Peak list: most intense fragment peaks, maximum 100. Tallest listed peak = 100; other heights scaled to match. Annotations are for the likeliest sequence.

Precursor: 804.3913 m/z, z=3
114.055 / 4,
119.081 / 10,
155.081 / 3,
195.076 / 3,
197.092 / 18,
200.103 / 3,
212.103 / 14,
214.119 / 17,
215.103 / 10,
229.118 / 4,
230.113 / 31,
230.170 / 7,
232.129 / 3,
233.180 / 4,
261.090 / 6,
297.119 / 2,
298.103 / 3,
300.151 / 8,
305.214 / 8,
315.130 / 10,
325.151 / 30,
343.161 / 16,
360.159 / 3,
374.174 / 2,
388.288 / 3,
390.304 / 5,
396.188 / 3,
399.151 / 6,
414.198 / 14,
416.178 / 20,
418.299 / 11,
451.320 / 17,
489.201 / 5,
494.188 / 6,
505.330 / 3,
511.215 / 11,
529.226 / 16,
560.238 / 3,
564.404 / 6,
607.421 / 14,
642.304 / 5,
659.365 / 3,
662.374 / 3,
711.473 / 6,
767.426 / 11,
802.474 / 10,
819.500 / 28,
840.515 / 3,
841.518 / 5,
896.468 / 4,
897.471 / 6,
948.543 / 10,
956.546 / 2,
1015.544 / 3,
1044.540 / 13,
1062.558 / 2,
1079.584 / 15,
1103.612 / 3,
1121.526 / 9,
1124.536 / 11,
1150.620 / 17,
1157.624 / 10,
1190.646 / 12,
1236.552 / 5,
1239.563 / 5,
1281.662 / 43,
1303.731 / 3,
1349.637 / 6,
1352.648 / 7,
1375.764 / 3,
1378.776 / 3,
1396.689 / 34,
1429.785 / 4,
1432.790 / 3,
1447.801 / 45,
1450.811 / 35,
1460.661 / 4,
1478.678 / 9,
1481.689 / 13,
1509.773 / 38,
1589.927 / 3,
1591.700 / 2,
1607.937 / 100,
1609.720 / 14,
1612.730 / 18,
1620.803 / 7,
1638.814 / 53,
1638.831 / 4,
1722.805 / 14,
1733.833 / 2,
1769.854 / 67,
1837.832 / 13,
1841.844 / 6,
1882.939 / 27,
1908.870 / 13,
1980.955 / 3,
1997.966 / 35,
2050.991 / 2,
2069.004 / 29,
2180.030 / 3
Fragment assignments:
451.32  y1+ +K[TMTpro]
607.42  y2+ +R
819.50  y4+ +PD
948.54  y5+ +E
1079.58  y6+ +M
1150.62  y7+ +A
1281.66  y8+ +M
1396.69  y9+ +D
1509.77  y10+ +L
1638.81  y11+ +E
1769.85  y12+ +M
1882.94  y13+ +L
1997.97  y14+ +D
2069.00  y15+ +A
114.06  b1+ +[Acetyl]-A
215.10  b2+ +T
343.16  b3+ +Q
414.20  b4+ +A
529.23  b5+ +D
642.30  b6+ +L
802.47  y4-NH3+
1062.56  y6-NH3+
1620.80  y11-H2O+
1980.96  y14-NH3+
2050.99  y15-H2O+
2180.03  y16-NH3+
197.09  b2-H2O+
325.15  b3-H2O+
396.19  b4-H2O+
511.22  b5-H2O+
200.10  int QA
212.10  int TQ-H2O
229.12  int DL
230.11  int TQ
261.09  int ME
315.13  int QAD
360.16  int DLM
374.17  int LME
416.18  int TQAD
489.20  int DLME
305.21  whole tag
Matches:
1. [Acetyl]-ATQADLMELDMAMEPDRK[TMTpro] (confidence 99%)
Calculated mass: 2410.1503 Da
Precursor mass error: +0.7 ppm
Intensity explained: 56%
Cleavages seen: 16 of 17
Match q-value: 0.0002
Source protein: Catenin beta-1 (Ctnnb1, Q9WU82)
Organism: Rattus norvegicus

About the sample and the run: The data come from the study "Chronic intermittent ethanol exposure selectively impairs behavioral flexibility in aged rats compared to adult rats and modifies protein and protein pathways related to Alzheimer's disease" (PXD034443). The specimen is from Rattus norvegicus. Digested with trypsin. Instrument for these spectra: Q Exactive HF.